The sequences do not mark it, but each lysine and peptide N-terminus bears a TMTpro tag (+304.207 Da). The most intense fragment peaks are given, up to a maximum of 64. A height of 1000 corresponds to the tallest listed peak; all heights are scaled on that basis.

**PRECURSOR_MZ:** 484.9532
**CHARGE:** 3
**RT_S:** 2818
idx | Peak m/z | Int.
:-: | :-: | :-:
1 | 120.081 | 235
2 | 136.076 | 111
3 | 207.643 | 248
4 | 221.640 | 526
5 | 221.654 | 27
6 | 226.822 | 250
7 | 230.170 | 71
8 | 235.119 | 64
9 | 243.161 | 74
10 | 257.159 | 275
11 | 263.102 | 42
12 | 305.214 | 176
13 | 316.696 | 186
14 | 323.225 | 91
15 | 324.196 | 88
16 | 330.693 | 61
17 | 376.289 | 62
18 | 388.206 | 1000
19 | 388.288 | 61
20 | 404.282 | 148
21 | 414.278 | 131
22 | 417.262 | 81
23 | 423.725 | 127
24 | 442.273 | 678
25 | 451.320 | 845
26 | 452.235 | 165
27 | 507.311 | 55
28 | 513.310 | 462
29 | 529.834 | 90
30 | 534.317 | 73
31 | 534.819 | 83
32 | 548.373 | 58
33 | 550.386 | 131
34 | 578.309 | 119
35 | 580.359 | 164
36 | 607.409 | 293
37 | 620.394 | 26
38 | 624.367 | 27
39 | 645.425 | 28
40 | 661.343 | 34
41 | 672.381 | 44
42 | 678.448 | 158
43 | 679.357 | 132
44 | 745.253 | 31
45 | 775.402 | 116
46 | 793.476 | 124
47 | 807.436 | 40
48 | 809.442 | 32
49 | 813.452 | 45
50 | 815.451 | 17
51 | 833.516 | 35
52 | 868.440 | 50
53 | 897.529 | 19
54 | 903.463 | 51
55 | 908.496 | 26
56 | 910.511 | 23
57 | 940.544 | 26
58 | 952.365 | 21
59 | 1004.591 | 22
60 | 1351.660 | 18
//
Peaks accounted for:
451.320: y(1) +K
550.386: y(2) +V
607.409: y(3) +G
678.448: y(4) +A
793.476: y(5) +D
940.544: y(6) +F
442.273: b(1) +H
221.640: b(1)^2
513.310: b(2) +A
257.159: b(2)^2
330.693: b(3)^2 +F
775.402: b(4) +D
388.206: b(4)^2
423.725: b(5)^2 +A
903.463: b(6) +G
452.235: b(6)^2
414.278: a(1)
263.102: int. FD
120.081: imm F
305.214: intact tag
Interpretation: HAFDAGVK (0.99)
Monoisotopic mass: 1451.8382 Da | Error: -0.3 ppm

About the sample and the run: The sample was digested using trypsin. The experiment used Orbitrap Fusion Lumos as its mass spectrometer.